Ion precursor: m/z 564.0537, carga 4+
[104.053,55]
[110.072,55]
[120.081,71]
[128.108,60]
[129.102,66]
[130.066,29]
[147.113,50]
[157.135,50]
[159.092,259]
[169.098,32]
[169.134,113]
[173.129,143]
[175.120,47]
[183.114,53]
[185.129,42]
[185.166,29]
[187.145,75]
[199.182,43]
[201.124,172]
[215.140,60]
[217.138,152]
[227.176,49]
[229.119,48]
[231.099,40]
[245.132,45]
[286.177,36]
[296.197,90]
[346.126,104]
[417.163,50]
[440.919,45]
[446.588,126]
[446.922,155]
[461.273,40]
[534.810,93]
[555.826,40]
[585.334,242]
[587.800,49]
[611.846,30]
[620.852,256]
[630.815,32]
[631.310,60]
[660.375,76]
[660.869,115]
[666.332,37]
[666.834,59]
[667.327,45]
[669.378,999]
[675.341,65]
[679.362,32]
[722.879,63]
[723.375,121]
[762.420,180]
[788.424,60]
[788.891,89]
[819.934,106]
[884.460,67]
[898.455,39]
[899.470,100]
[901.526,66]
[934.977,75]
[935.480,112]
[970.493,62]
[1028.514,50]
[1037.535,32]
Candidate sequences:
1. VTLATEDWPATFAHTIRPAR (very high, 99%)
Modifications: none; Molecular formula: C102H157N29O29; Precursor mass error: +6.9 ppm; Share of listed intensity explained: 69%; Backbone bonds with an ion: 12 of 19; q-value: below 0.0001; Species: Nitratidesulfovibrio vulgaris; Observed mass: 2252.186 Da
Assigned peaks:
110.07 → imm(H)
120.08 → imm(F)
157.14 → internal LA-CO
159.09 → imm(W)
169.10 → internal PA
173.13 → a2
175.12 → y1
183.11 → b2-H2O
185.13 → internal LA
187.15 → internal TL-CO
201.12 → b2
215.14 → internal TL
231.10 → internal TE
286.18 → internal TLA
296.20 → b3-H2O
346.13 → internal TED
417.16 → internal ATED
446.59 → y12 3+
446.92 → y12 3+ isotope
461.27 → y8 2+
534.81 → y9 2+
585.33 → y10 2+
611.85 → y11-H2O 2+
620.85 → y11 2+
660.38 → y12-H2O 2+
660.87 → y12-NH3 2+
669.38 → y12 2+
762.42 → y13 2+
819.93 → y14 2+
884.46 → y15 2+
934.98 → y16 2+
935.48 → y16 2+ isotope
970.49 → y17 2+

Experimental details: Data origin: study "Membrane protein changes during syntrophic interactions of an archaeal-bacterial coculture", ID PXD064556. Species listed for the study: Nitratidesulfovibrio vulgaris str. Hildenborough and Methanococcus maripaludis S2. Recorded for this sample: material: whole cells; medium: CCMA medium, anaerobic, 37 °C; time: stationary phase. Digestion: trypsin. Instrument = Orbitrap Exploris 480; fragmentation = HCD.